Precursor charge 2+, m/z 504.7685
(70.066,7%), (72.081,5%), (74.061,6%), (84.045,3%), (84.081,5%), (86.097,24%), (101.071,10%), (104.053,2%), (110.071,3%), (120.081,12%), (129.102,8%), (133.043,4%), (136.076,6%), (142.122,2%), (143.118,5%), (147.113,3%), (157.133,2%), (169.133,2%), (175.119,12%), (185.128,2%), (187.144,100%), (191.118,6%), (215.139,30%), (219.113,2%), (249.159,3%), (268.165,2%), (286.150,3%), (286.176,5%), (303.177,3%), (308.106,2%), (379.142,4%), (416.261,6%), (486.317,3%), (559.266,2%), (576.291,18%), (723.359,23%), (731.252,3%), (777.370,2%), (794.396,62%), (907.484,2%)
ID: TLAFC(cam)LQR
How sure: very strong
PTMs: carbamidomethylation on C5; Elemental formula: C44H73N13O12S; Error: +0.2 ppm; Intensity explained: 86%; Order not shown by the fragments: none
Ion assignments:
(70.066,7%) ?, (72.081,5%) ?, (74.061,6%) a1, (84.045,3%) imm Q-NH3, (84.081,5%) ?, (86.097,24%) imm L/I, (101.071,10%) imm Q, (104.053,2%) ?, (110.071,3%) ?, (120.081,12%) imm F, (129.102,8%) ?, (133.043,4%) imm C(cam), (136.076,6%) ?, (142.122,2%) ?, (143.118,5%) ?, (147.113,3%) ?, (157.133,2%) int. LA-CO, (169.133,2%) ?, (175.119,12%) y1, (185.128,2%) int. LA, (187.144,100%) a2, (191.118,6%) int. AF-CO, (215.139,30%) b2, (219.113,2%) int. AF, (249.159,3%) ?, (268.165,2%) b3-H2O, (286.150,3%) y2-NH3, (286.176,5%) b3, (303.177,3%) y2, (308.106,2%) int. FC(cam), (379.142,4%) int. AFC(cam), (416.261,6%) y3, (486.317,3%) ?, (559.266,2%) y4-NH3, (576.291,18%) y4, (723.359,23%) y5, (731.252,3%) ?, (777.370,2%) y6-NH3, (794.396,62%) y6, (907.484,2%) y7

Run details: The protease used was trypsin.